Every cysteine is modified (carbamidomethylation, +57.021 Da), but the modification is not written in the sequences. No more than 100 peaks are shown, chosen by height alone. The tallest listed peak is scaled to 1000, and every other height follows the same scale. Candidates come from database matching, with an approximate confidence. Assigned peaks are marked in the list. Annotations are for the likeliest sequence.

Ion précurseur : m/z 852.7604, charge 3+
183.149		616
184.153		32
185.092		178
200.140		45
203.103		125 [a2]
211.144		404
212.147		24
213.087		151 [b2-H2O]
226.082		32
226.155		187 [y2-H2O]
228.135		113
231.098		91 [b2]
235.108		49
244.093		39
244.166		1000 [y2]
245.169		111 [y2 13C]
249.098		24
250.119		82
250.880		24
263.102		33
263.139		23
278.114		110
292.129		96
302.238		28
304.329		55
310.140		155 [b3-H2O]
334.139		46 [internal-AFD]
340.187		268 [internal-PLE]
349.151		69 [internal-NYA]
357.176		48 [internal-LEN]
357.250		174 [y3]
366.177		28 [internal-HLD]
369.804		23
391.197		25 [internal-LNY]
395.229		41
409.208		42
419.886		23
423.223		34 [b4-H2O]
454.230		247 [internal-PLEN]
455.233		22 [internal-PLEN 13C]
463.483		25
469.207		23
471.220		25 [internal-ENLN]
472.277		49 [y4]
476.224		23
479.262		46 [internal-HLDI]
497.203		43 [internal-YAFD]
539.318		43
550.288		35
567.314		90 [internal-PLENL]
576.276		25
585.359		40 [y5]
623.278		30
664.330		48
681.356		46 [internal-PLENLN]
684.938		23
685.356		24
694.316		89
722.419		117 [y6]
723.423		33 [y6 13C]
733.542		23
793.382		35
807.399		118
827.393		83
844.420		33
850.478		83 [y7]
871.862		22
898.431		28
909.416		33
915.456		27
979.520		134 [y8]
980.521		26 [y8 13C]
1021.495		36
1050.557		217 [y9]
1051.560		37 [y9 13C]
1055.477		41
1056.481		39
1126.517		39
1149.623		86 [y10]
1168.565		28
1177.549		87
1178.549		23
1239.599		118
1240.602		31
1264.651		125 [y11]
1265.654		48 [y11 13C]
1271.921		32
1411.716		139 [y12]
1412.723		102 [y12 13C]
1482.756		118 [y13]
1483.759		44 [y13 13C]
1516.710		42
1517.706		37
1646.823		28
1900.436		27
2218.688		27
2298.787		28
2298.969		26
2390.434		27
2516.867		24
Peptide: ETPLENLNYAFDVAEQHLDIPK, firm
Elemental formula: C115H174N28O38 | Monoisotopic mass: 2555.2544 Da | Mass error: +1.9 ppm | Explained intensity: 55% | Order not shown by the fragments: E1-T2, P3-Y9, P21-K22

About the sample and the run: The protease here was trypsin. Data were collected on Q Exactive.